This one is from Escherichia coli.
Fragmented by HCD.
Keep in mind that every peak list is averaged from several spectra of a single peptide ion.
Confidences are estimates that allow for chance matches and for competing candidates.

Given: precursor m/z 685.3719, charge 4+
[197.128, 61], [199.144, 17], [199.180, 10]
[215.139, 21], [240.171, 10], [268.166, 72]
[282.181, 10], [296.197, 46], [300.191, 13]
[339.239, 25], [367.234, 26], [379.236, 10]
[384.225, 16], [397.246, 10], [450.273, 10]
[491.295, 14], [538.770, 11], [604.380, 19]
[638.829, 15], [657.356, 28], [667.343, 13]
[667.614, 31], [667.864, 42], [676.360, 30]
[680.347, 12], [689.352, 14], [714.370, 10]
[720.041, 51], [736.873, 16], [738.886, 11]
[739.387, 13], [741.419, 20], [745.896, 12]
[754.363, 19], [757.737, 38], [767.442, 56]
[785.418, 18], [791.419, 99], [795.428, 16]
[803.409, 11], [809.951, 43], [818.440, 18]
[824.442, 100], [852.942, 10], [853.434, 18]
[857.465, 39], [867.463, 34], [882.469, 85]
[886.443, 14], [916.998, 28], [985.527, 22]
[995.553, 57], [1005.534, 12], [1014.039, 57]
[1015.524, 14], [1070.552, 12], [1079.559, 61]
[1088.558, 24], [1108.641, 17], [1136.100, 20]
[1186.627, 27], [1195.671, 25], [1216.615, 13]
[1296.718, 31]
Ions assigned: 491.295: y4+; 604.380: y5+ +I; 767.442: y6+ +Y; 384.225: y6++; 882.469: y7+ +D; 995.553: y8+ +L; 1108.641: y9+ +L; 1195.671: y10+ +S; 1296.718: y11+ +T; 741.419: y13++ +GK; 809.951: y14++ +H; 867.463: y15++ +D; 916.998: y16++ +V; 985.527: y17++ +H; 657.356: y17+++; 1014.039: y18++ +G; 676.360: y18+++; 1079.559: y19++ +M; 720.041: y19+++; 1136.100: y20++ +I; 757.737: y20+++; 1186.627: y21++ +T; 791.419: y21+++; 824.442: y22+++ +V; 857.465: y23+++ +V; 667.614: y24++++ +P; 268.166: b3+ +APV; 367.234: b4+ +V; 1070.552: y19-H2O++; 450.273: b5-H2O+; 240.171: a3+; 339.239: a4+; 197.128: int PV; 199.144: int VV; 215.139: int TI; 282.181: int VVT-H2O; 296.197: int PVV; 300.191: int VVT; 397.246: int PVVT; 667.864: y24++++ iso1
Ranking:
1) APVVTIMGHVDHGKTSLLDYIRSTK (prob. 0.99)
Modifications: none; Chemical formula: C121H200N34O36S; Share of listed intensity explained: 81%; Cleavages seen: 20 of 24; Source protein: Translation initiation factor IF-2 (infB, P0A705); Protein positions: 391-415